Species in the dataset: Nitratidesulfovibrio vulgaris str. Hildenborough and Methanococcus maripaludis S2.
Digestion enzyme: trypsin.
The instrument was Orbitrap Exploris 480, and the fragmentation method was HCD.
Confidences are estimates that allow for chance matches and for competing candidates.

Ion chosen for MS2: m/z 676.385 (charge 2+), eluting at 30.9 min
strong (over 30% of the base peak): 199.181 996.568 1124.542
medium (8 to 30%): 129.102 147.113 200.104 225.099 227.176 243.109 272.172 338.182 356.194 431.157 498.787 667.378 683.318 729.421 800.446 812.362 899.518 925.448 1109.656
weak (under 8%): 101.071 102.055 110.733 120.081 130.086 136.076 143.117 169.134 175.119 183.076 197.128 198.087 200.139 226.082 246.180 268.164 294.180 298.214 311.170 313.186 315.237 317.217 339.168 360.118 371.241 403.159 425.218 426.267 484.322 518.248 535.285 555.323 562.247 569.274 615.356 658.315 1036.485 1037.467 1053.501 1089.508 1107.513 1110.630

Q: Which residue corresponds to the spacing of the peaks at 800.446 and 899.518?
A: The distance between the peaks is 99.072, which fits the residue mass of valine (V), 99.068.

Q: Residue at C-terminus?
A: It is arginine (R).

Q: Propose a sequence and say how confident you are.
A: QNLPVANMIVPR
Estimated confidence: secure
Also possible: n/a

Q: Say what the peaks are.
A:
996.568 → y(9)
243.109 → b(2)
800.446 → y(7)
667.378 → precursor-H2O²⁺
356.194 → b(3)
498.787 → y(9)²⁺
272.172 → y(2)
1109.656 → y(10)
225.099 → b(2)-H2O
338.182 → b(3)-H2O
899.518 → y(8)
226.082 → b(2)-NH3
371.241 → y(3)
101.071 → a(1)
169.134 → int. PV-CO
339.168 → b(3)-NH3
197.128 → int. PV
175.119 → y(1)
268.164 → int. PVA
484.322 → y(4)
555.323 → y(10)²⁺
535.285 → b(5)-NH3